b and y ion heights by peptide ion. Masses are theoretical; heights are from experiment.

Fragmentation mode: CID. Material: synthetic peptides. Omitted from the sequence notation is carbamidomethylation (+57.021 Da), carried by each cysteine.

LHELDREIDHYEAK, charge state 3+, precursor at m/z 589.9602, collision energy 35
m=759.365;h=1000 "y12 2+"
m=775.865;h=617 "b12 2+"
m=580.788;h=360 "y9 2+"
m=251.150;h=188 "b2"
m=694.844;h=170 "y11 2+"
m=561.283;h=159 "b9 2+"
m=811.384;h=156 "b13 2+"
m=647.315;h=145 "y5"
m=218.150;h=96 "y2"
m=827.895;h=71 "y13 2+"
m=711.344;h=63 "b11 2+"
m=629.812;h=60 "b10 2+"
m=762.342;h=53 "y6"
m=380.193;h=50 "b3"
m=503.769;h=49 "b8 2+"
m=638.302;h=33 "y10 2+"
m=608.304;h=32 "b5"
m=510.256;h=29 "y4"
m=447.227;h=24 "b7 2+"
m=1121.559;h=23 "b9"
m=764.405;h=16 "b6"
m=893.448;h=16 "b7"
m=324.161;h=15 "y5 2+"
m=438.217;h=15 "y7 2+"
m=493.277;h=14 "b4"
m=875.426;h=12 "y7"
m=1006.532;h=12 "b8"
m=347.193;h=11 "y3"
m=381.674;h=9 "y6 2+"
m=1004.468;h=8 "y8"
m=382.706;h=6 "b6 2+"
m=1258.617;h=3 "b10"
m=304.656;h=3 "b5 2+"
m=1160.569;h=1 "y9"
m=247.142;h=1 "b4 2+"
m=174.100;h=1 "y3 2+"
m=1388.680;h=1 "y11"
m=1275.596;h=1 "y10"

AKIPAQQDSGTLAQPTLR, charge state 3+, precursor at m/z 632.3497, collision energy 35
m=705.373;h=1000 "b14 2+"
m=486.303;h=812 "y4"
m=685.399;h=667 "y6"
m=614.362;h=623 "y5"
m=605.825;h=408 "b12 2+"
m=791.913;h=232 "y15 2+"
m=641.344;h=209 "b13 2+"
m=549.283;h=181 "b11 2+"
m=798.483;h=126 "y7"
m=848.455;h=92 "y16 2+"
m=313.223;h=91 "b3"
m=1097.559;h=82 "b11"
m=609.372;h=71 "b6"
m=200.139;h=56 "b2"
m=399.745;h=52 "y7 2+"
m=852.457;h=48 "b8"
m=899.531;h=39 "y8"
m=860.965;h=37 "b17 2+"
m=470.248;h=37 "b9 2+"
m=343.203;h=37 "y6 2+"
m=498.759;h=30 "b10 2+"
m=1210.643;h=30 "b12"
m=389.251;h=28 "y3"
m=956.552;h=28 "y9"
m=939.489;h=27 "b9"
m=243.655;h=27 "y4 2+"
m=1281.680;h=25 "b13"
m=522.296;h=24 "y10 2+"
m=996.511;h=24 "b10"
m=737.430;h=23 "b7"
m=743.386;h=22 "y14 2+"
m=450.269;h=20 "y8 2+"
m=804.423;h=18 "b16 2+"
m=288.203;h=16 "y2"
m=481.313;h=15 "b5"
m=426.732;h=14 "b8 2+"
m=753.899;h=13 "b15 2+"
m=369.219;h=11 "b7 2+"
m=410.276;h=11 "b4"
m=241.160;h=8 "b5 2+"
m=1043.584;h=8 "y10"
m=478.780;h=8 "y9 2+"
m=307.685;h=8 "y5 2+"
m=707.868;h=7 "y13 2+"
m=1409.738;h=7 "b14"
m=195.129;h=3 "y3 2+"
m=912.502;h=3 "y17 2+"
m=1158.611;h=2 "y11"
m=305.190;h=2 "b6 2+"
m=175.119;h=1 "y1"

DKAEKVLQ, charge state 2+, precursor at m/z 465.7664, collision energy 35
m=408.253;h=1000 "y7 2+"
m=687.404;h=875 "y6"
m=444.209;h=441 "b4"
m=784.456;h=425 "b7"
m=616.366;h=280 "y5"
m=244.129;h=252 "b2"
m=244.166;h=252 "y4 2+"
m=671.372;h=208 "b6"
m=392.732;h=126 "b7 2+"
m=487.324;h=115 "y4"
m=315.166;h=112 "b3"
m=147.076;h=80 "y1"
m=260.160;h=75 "y2"
m=572.304;h=59 "b5"
m=359.229;h=23 "y3"
m=336.190;h=12 "b6 2+"
m=815.499;h=11 "y7"
m=308.687;h=6 "y5 2+"

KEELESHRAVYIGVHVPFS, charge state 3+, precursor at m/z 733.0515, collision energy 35
m=924.492;h=1000 "b16 2+"
m=874.958;h=186 "b15 2+"
m=350.171;h=133 "y3"
m=806.428;h=90 "b14 2+"
m=1035.026;h=79 "y18 2+"
m=970.505;h=61 "y17 2+"
m=671.841;h=43 "b11 2+"
m=590.309;h=28 "b10 2+"
m=716.346;h=24 "b6"
m=905.984;h=23 "y16 2+"
m=685.367;h=17 "y6"
m=784.920;h=15 "y14 2+"
m=1046.552;h=15 "b18 2+"
m=672.875;h=13 "y12 2+"
m=849.442;h=13 "y15 2+"
m=449.239;h=13 "y4"
m=586.298;h=11 "y5"
m=1018.536;h=10 "y9"
m=505.257;h=10 "b8 2+"
m=855.472;h=10 "y8"
m=253.118;h=8 "y2"
m=742.388;h=8 "y7"
m=629.314;h=8 "b5"
m=500.271;h=7 "b4"
m=387.187;h=6 "b3"
m=1179.612;h=6 "b10"
m=559.306;h=6 "y10 2+"
m=1080.543;h=5 "b9"
m=315.161;h=3 "b5 2+"
m=741.404;h=3 "y13 2+"
m=1009.506;h=3 "b8"
m=258.145;h=3 "b2"
m=853.405;h=3 "b7"
m=1455.759;h=3 "b12"
m=1188.641;h=2 "y11"
m=1342.675;h=2 "b11"
m=1117.604;h=2 "y10"
m=427.206;h=2 "b7 2+"
m=428.240;h=2 "y8 2+"
m=1611.849;h=1 "b14"
m=293.653;h=1 "y5 2+"
m=1512.781;h=1 "b13"
m=728.383;h=1 "b12 2+"
m=343.187;h=1 "y6 2+"
m=1481.801;h=1 "y13"

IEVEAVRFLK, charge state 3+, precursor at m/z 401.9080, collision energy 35
m=481.295;h=1000 "y8 2+"
m=545.816;h=459 "y9 2+"
m=243.134;h=146 "b2"
m=431.761;h=50 "y7 2+"
m=367.240;h=27 "y6 2+"
m=472.764;h=8 "b8 2+"
m=342.202;h=6 "b3"
m=733.472;h=5 "y6"
m=147.113;h=4 "y1"
m=944.520;h=3 "b8"
m=529.306;h=3 "b9 2+"
m=471.245;h=2 "b4"
m=862.515;h=2 "y7"
m=331.721;h=2 "y5 2+"
m=407.265;h=2 "y3"
m=563.366;h=1 "y4"
m=282.187;h=1 "y4 2+"
m=542.282;h=1 "b5"
m=797.452;h=1 "b7"
m=662.435;h=1 "y5"
m=260.197;h=1 "y2"
m=641.350;h=1 "b6"
m=204.136;h=1 "y3 2+"

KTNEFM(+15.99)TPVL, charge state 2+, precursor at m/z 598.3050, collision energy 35
m=532.758;h=1000 "b9 2+"
m=868.387;h=735 "b7"
m=767.339;h=426 "b6"
m=328.223;h=370 "y3"
m=576.306;h=345 "y5"
m=429.271;h=341 "y4"
m=1064.508;h=229 "b9"
m=723.375;h=199 "y6"
m=473.235;h=198 "b4"
m=620.304;h=112 "b5"
m=966.460;h=82 "y8"
m=1067.508;h=64 "y9"
m=852.417;h=41 "y7"
m=230.150;h=21 "b2"
m=384.173;h=21 "b6 2+"
m=231.170;h=19 "y2"
m=344.193;h=18 "b3"
m=434.697;h=13 "b7 2+"
m=965.440;h=13 "b8"

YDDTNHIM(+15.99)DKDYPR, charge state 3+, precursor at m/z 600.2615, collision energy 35
m=760.844;h=1000 "y12 2+"
m=818.357;h=655 "y13 2+"
m=435.235;h=317 "y3"
m=703.330;h=270 "y11 2+"
m=682.775;h=163 "b11 2+"
m=527.255;h=153 "y8 2+"
m=652.806;h=150 "y10 2+"
m=279.098;h=131 "b2"
m=550.262;h=122 "y4"
m=470.713;h=107 "y7 2+"
m=678.357;h=62 "y5"
m=339.682;h=60 "y5 2+"
m=746.274;h=58 "b6"
m=394.124;h=56 "b3"
m=495.172;h=41 "b4"
m=859.358;h=36 "b7"
m=793.384;h=34 "y6"
m=940.419;h=30 "y7"
m=1121.420;h=27 "b9"
m=397.196;h=24 "y6 2+"
m=272.172;h=24 "y2"
m=1053.503;h=17 "y8"
m=625.261;h=16 "b10 2+"
m=1006.393;h=14 "b8"
m=503.700;h=12 "b8 2+"
m=561.214;h=11 "b9 2+"
m=373.641;h=7 "b6 2+"
m=764.306;h=7 "b12 2+"
m=175.119;h=6 "y1"
m=812.833;h=6 "b13 2+"
m=430.183;h=6 "b7 2+"
m=595.785;h=5 "y9 2+"
m=609.215;h=4 "b5"
m=1249.515;h=4 "b10"
m=1364.542;h=3 "b11"
m=1190.562;h=2 "y9"
m=218.121;h=1 "y3 2+"

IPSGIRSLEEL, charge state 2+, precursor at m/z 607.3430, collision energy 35
m=550.801;h=1000 "y10 2+"
m=541.796;h=383 "b10 2+"
m=1003.542;h=160 "y9"
m=953.541;h=104 "b9"
m=1100.595;h=71 "y10"
m=824.499;h=61 "b8"
m=916.510;h=49 "y8"
m=746.404;h=48 "y6"
m=477.274;h=40 "b9 2+"
m=1082.584;h=39 "b10"
m=624.383;h=25 "b6"
m=711.415;h=23 "b7"
m=211.144;h=22 "b2"
m=468.282;h=17 "b5"
m=261.145;h=16 "y2"
m=355.198;h=16 "b4"
m=590.303;h=15 "y5"
m=859.488;h=14 "y7"
m=390.187;h=11 "y3"
m=502.275;h=10 "y9 2+"
m=298.176;h=9 "b3"
m=356.211;h=5 "b7 2+"
m=412.753;h=4 "b8 2+"
m=503.271;h=4 "y4"
m=312.695;h=1 "b6 2+"
m=430.248;h=1 "y7 2+"

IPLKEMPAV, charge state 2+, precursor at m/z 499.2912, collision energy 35
m=442.749;h=1000 "y8 2+"
m=440.752;h=219 "b8 2+"
m=712.406;h=112 "b6"
m=787.438;h=110 "y7"
m=884.491;h=88 "y8"
m=286.176;h=84 "y3"
m=880.496;h=75 "b8"
m=211.144;h=34 "b2"
m=405.233;h=34 "b7 2+"
m=674.354;h=33 "y6"
m=452.323;h=25 "b4"
m=417.217;h=19 "y4"
m=394.223;h=13 "y7 2+"
m=324.228;h=8 "b3"
m=189.123;h=7 "y2"
m=581.366;h=7 "b5"
m=809.459;h=7 "b7"
m=546.259;h=2 "y5"
m=337.681;h=1 "y6 2+"

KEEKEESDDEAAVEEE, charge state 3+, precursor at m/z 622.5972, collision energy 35
m=730.823;h=1000 "b13 2+"
m=859.866;h=754 "b15 2+"
m=860.400;h=731 "b7"
m=795.344;h=607 "b14 2+"
m=681.289;h=259 "b12 2+"
m=406.146;h=168 "y3"
m=505.214;h=96 "y4"
m=645.770;h=80 "b11 2+"
m=277.103;h=77 "y2"
m=576.251;h=35 "y5"
m=647.288;h=24 "y6"
m=488.217;h=22 "b8 2+"
m=610.252;h=21 "b10 2+"
m=387.187;h=15 "b3"
m=545.730;h=9 "b9 2+"
m=773.368;h=4 "b6"
m=644.325;h=3 "b5"
m=776.331;h=3 "y7"
m=975.427;h=3 "b8"
m=869.345;h=3 "y15 2+"
m=515.282;h=2 "b4"
m=258.145;h=2 "b2"
m=891.358;h=2 "y8"
m=1090.453;h=1 "b9"
m=1093.417;h=1 "y10"
m=740.302;h=1 "y13 2+"
m=804.823;h=1 "y14 2+"
m=322.666;h=1 "b5 2+"
m=1219.496;h=1 "b10"
m=1290.533;h=1 "b11"
m=1361.570;h=1 "b12"
m=1222.459;h=1 "y11"
m=1006.385;h=1 "y9"
m=1460.639;h=1 "b13"
m=1351.502;h=1 "y12"

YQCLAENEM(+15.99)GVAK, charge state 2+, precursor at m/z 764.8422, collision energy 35
m=1237.555;h=1000 "y11"
m=964.440;h=897 "y9"
m=893.403;h=708 "y8"
m=619.281;h=446 "y11 2+"
m=1077.525;h=416 "y10"
m=292.129;h=293 "b2"
m=452.160;h=277 "b3"
m=1311.534;h=269 "b11"
m=636.281;h=227 "b5"
m=565.244;h=165 "b4"
m=650.318;h=156 "y6"
m=521.275;h=155 "y5"
m=1382.572;h=151 "b12"
m=374.240;h=111 "y4"
m=683.310;h=82 "y12 2+"
m=1155.445;h=70 "b9"
m=1365.614;h=65 "y12"
m=1008.409;h=57 "b8"
m=879.367;h=47 "b7"
m=218.150;h=43 "y2"
m=317.218;h=30 "y3"
m=1212.466;h=19 "b10"
m=539.266;h=13 "y10 2+"
m=447.205;h=6 "y8 2+"
m=765.324;h=1 "b6"

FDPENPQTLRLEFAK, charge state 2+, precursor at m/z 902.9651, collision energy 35
m=771.917;h=1000 "y13 2+"
m=658.870;h=59 "y11 2+"
m=1202.689;h=47 "y10"
m=763.446;h=45 "y6"
m=829.912;h=17 "b14 2+"
m=1440.712;h=15 "b12"
m=365.218;h=12 "y3"
m=603.241;h=11 "b5"
m=1316.732;h=10 "y11"
m=601.848;h=9 "y10 2+"
m=876.530;h=8 "y7"
m=607.345;h=7 "y5"
m=794.394;h=7 "b13 2+"
m=1658.817;h=7 "b14"
m=977.578;h=6 "y8"
m=1198.585;h=6 "b10"
m=1587.780;h=4 "b13"
m=723.391;h=3 "y12 2+"
m=720.859;h=3 "b12 2+"
m=1105.636;h=3 "y9"
m=494.261;h=3 "y4"
m=828.352;h=3 "b7"
m=1311.669;h=3 "b11"
m=489.198;h=3 "b4"
m=489.293;h=3 "y8 2+"
m=1042.484;h=2 "b9"
m=929.400;h=2 "b8"
m=1542.828;h=2 "y13"
m=1445.775;h=1 "y12"
m=700.294;h=1 "b6"
m=656.338;h=1 "b11 2+"
m=360.155;h=1 "b3"

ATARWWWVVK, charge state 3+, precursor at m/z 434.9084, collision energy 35
m=565.817;h=1000 "y8 2+"
m=616.340;h=202 "y9 2+"
m=531.329;h=102 "y4"
m=386.698;h=78 "b6 2+"
m=173.092;h=73 "b2"
m=173.128;h=73 "y3 2+"
m=345.250;h=53 "y3"
m=530.298;h=35 "y7 2+"
m=479.738;h=30 "b7 2+"
m=529.272;h=23 "b8 2+"
m=266.168;h=20 "y4 2+"
m=578.806;h=14 "b9 2+"
m=359.208;h=14 "y5 2+"
m=246.181;h=12 "y2"
m=772.389;h=11 "b6"
m=400.230;h=10 "b4"
m=586.310;h=10 "b5"
m=147.113;h=10 "y1"
m=717.408;h=7 "y5"
m=293.658;h=7 "b5 2+"
m=903.488;h=2 "y6"
m=958.468;h=2 "b7"
m=244.129;h=1 "b3"
m=1057.537;h=1 "b8"
m=452.247;h=1 "y6 2+"
m=1059.589;h=1 "y7"

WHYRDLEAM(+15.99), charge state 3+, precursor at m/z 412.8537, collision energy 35
m=536.254;h=1000 "b8 2+"
m=500.735;h=294 "b7 2+"
m=166.053;h=175 "y1"
m=379.672;h=82 "b5 2+"
m=525.737;h=67 "y8 2+"
m=237.090;h=65 "y2"
m=436.214;h=32 "b6 2+"
m=324.146;h=27 "b2"
m=457.208;h=18 "y7 2+"
m=375.676;h=12 "y6 2+"
m=366.133;h=10 "y3"
m=479.217;h=10 "y4"
m=244.108;h=9 "b3 2+"
m=322.159;h=3 "b4 2+"
m=594.244;h=2 "y5"
m=1000.464;h=1 "b7"
m=758.337;h=1 "b5"
m=750.345;h=1 "y6"
m=871.421;h=1 "b6"
m=643.310;h=1 "b4"
m=913.408;h=1 "y7"